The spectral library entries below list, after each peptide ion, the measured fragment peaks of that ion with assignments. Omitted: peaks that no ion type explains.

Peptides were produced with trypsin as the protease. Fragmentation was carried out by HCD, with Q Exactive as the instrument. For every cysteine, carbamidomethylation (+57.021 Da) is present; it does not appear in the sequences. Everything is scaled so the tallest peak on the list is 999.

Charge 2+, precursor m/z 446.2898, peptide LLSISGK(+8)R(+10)
- 185.128	462 [y1]
- 199.181	766 [a2]
- 227.176	216 [b2]
- 333.207	121 [y6++]
- 389.747	89 [y7++]
- 465.292	329 [y4]
- 578.375	138 [y5]
- 665.407	999 [y6]
- 778.491	154 [y7]
Estimated probability: 0.90